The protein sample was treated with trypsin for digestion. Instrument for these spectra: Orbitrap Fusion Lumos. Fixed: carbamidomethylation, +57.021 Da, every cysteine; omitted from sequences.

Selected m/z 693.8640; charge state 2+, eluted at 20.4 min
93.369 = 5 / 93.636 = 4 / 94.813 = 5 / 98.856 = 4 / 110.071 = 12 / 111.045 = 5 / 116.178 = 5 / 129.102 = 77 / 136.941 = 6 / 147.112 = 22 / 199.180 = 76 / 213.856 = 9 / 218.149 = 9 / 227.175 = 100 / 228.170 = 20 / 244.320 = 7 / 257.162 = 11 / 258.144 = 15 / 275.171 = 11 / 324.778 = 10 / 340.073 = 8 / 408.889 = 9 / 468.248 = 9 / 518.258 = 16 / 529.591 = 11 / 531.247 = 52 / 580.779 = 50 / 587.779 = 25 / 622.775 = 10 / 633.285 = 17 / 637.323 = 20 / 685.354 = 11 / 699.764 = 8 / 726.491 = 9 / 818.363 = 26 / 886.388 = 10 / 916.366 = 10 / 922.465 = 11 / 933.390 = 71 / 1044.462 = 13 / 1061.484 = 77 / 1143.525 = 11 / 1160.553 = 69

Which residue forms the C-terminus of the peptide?
Lysine, written K.

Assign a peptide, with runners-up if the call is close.
* IIVKDNADNEQK, confident, 99%

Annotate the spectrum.
129.102 y1-H2O+
147.112 y1+
199.180 a2+
227.175 b2+
228.170 internal VK
257.162 y2-H2O+
258.144 y2-NH3+
275.171 y2+
518.258 y4+
531.247 y9++
580.779 y10++
633.285 y5+
637.323 y11++
685.354 precursor-NH3++
818.363 y7+
916.366 y8-NH3+
933.390 y8+
1044.462 y9-NH3+
1061.484 y9+
1143.525 y10-NH3+
1160.553 y10+

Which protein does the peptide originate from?
Chaperone protein HtpG (CTI18_12385, A0A2G8I880), residues 482 to 493; the same sequence is also encoded elsewhere (other genes: 12).

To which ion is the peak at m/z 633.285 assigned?
m/z 633.285 corresponds to y5+, i.e. the last 5 residues (DNEQK), charge 1+.

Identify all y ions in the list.
y1, y2, y4, y5, y7, y8, y9, y10 and y11.

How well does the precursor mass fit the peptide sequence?
Calculation gives m/z 693.8648, hence an error of -1.2 ppm.